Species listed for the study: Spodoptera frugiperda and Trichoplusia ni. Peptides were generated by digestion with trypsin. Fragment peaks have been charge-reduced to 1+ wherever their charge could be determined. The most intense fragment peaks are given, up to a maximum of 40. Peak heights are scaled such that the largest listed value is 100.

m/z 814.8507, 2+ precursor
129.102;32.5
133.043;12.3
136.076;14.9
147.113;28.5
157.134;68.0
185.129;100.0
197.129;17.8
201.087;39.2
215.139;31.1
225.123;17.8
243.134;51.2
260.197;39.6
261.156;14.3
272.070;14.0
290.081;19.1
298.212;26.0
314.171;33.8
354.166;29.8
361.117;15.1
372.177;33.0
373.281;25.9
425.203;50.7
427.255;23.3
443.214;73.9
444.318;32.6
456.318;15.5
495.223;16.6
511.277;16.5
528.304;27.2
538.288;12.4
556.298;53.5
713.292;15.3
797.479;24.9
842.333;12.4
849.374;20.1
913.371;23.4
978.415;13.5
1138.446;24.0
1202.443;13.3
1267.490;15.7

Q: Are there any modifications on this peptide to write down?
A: Yes. Reportable: carbamidomethylation on C5, dioxidation on W9 and oxidation on M11.

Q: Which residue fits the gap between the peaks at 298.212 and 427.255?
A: That is a gap of 129.043, so it matches glutamate (E) (residue mass 129.043).

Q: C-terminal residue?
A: Lysine, K.

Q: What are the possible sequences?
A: ALLEC[Carbamidomethyl]EAEW[Dioxidation]SM[Oxidation]NK
Posterior probability: 90%

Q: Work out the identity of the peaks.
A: 129.102 (y1-H2O), 133.043 (immonium C(cam)), 147.113 (y1), 157.134 (a2), 185.129 (b2), 261.156 (y2), 298.212 (b3), 361.117 (internal C[Carbamidomethyl]EA), 427.255 (b4), 495.223 (y4), 713.292 (y5), 842.333 (y6), 849.374 (y7-CH4SO), 913.371 (y7), 978.415 (y8-CH4SO), 1138.446 (y9-CH4SO), 1202.443 (y9), 1267.490 (y10-CH4SO)

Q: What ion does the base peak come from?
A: m/z 185.129: b2, the first 2 residues (AL), charge 1+.

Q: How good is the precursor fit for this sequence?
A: Using the theoretical m/z of 814.8502, one obtains an error of +0.6 ppm.